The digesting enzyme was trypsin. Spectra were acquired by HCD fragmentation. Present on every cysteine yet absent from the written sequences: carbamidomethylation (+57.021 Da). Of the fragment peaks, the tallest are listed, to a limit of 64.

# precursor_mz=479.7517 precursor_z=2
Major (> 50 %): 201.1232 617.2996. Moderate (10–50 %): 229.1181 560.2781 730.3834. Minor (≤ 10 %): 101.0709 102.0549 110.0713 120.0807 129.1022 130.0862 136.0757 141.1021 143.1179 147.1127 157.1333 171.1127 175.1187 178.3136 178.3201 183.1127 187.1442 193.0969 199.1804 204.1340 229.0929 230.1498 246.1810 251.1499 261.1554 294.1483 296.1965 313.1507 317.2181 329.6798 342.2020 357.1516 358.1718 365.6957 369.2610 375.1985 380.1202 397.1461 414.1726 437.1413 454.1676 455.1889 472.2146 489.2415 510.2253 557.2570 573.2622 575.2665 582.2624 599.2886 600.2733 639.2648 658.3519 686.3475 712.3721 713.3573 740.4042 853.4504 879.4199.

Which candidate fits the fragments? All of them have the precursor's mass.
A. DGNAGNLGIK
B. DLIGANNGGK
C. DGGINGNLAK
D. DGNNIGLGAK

(B)
The matched b and y ions number 2 for A, 11 for B, 1 for C and 1 for D.

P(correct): 99%
Assigned peaks: y1 +K = 147.1127, y2 +G = 204.1340, y3 +G = 261.1554, y4 +N = 375.1985, y5 +N = 489.2415, y6 +A = 560.2781, y7 +G = 617.2996, y8 +I = 730.3834, y8^2 = 365.6957, b2 +DL = 229.1181, b3 +I = 342.2020, y1-H2O = 129.1022, y1-NH3 = 130.0862, y4-NH3 = 358.1718, y5-NH3 = 472.2146, y7-NH3 = 600.2733, y8-NH3 = 713.3573, a2 = 201.1232, internal IG-CO = 143.1179, internal IG = 171.1127, internal NN = 229.0929, internal GANN = 357.1516
Probable co-eluting peptide: ASREELLESEM(ox)K (3+, m/z 479.90): y2 = 294.1483, y4 = 510.2253, b5 = 573.2622, y5 = 639.2648, b6 = 686.3475